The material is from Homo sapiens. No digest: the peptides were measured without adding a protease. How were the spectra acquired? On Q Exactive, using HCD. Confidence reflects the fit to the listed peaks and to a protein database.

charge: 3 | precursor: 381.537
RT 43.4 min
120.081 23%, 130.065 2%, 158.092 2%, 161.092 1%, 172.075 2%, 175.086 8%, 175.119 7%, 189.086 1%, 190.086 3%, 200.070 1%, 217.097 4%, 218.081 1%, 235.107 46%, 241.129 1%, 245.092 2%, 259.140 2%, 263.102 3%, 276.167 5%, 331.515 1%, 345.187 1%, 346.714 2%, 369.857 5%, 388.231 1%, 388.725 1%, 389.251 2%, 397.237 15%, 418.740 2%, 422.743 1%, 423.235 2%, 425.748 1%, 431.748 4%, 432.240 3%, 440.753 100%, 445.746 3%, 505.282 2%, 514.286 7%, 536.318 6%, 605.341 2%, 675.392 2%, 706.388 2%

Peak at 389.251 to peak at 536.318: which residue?
A residue mass of 147.068, that of phenylalanine (F), matches the observed gap of 147.067.

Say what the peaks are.
y1 (175.119), y2 (276.167), y3 (389.251), y4 (536.318), y5++ (346.714), y6++ (397.237), y7++ (440.753), y8++ (514.286), b2 (263.102), y1-NH3 (158.092), y2-NH3 (259.140), y5-NH3 (675.392), y6-H2O++ (388.231), y6-NH3++ (388.725), y7-H2O++ (431.748), y7-NH3++ (432.240), y8-H2O++ (505.282), b2-H2O (245.092), a2 (235.107), internal ST-CO (161.092), internal ST (189.086), internal STR (345.187), imm F (120.081)

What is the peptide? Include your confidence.
DFSTRFITR
Assignment confidence: secure, 99%

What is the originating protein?
WD repeat-containing protein 18 (WDR18, Q9BV38), residues 421 to 429.

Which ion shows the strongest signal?
m/z 440.753: y7++, the last 7 residues (STRFITR), charge 2+.

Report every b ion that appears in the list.
b2.